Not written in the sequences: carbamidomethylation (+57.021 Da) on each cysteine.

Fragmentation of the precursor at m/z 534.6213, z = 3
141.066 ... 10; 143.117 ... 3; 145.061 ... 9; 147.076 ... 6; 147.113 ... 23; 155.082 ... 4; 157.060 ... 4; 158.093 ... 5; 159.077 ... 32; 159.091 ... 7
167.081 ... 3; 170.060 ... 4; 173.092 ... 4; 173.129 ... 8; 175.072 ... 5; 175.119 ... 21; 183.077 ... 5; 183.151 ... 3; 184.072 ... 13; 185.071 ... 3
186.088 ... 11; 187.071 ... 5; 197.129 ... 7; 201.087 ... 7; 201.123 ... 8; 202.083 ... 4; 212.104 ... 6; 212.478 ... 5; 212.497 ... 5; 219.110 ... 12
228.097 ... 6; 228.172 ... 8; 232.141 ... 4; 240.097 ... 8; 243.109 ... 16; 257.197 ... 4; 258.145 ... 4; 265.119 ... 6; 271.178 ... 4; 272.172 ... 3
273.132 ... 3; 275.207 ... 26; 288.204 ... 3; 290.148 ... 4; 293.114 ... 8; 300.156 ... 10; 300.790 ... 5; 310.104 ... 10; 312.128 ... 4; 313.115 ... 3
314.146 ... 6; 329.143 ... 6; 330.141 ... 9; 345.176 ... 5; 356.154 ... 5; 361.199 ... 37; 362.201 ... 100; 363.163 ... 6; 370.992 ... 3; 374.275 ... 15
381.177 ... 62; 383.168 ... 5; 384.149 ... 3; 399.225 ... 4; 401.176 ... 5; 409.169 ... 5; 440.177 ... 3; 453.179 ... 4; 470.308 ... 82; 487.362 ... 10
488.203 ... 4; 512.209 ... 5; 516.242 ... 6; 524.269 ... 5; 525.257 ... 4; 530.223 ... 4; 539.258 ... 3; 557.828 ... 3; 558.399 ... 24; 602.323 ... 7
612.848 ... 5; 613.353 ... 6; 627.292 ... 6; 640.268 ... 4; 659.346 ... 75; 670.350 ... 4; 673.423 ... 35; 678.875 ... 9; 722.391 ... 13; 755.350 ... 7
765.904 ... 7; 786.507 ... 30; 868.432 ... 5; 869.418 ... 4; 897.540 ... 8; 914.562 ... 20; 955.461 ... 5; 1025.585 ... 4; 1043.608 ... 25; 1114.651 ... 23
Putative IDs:
  ASSGGQAEQLDALVKK | 99%
Molecular formula: C67H116N20O25 | Calculated mass: 1600.8420 Da | Explained intensity: 37% | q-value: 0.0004 | Source protein: Glutaredoxin-related protein 5, mitochondrial (Glrx5, D4ADD7) | Species: Rattus norvegicus | Termini: one end was not made by the enzyme | Residues the ladder does not order: G4-Q6
Ions assigned:
147.113,y1
275.207,y2
374.275,y3
487.362,y4
558.399,y5
673.423,y6
786.507,y7
914.562,y8
1043.608,y9
1114.651,y10
557.828,y10++
678.875,y13++
722.391,y14++
765.904,y15++
159.077,b2
488.203,b6
257.197,y2-H2O
897.540,y8-NH3
1025.585,y9-H2O
612.848,y11-H2O++
613.353,y11-NH3++
141.066,b2-H2O
228.097,b3-H2O
184.072,SGG-H2O internal
202.083,SGG internal
243.109,GGQ internal
300.156,LDA internal
314.146,GGQA internal
329.143,QAE internal
330.141,SGGQ internal
399.225,DALV internal

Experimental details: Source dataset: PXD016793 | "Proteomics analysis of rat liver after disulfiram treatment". The sample was taken from Rattus norvegicus. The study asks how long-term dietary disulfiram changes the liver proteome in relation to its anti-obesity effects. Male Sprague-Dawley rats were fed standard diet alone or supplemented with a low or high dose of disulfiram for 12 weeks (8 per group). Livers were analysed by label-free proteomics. Sample conditions: strain: Sprague-Dawley; material: liver; treatment: none (standard diet alone); dose: 0 mg/kg body weight; medium: standard diet; time: 12 weeks. Digest: trypsin. MS instrument: Q Exactive | fragmentation: HCD.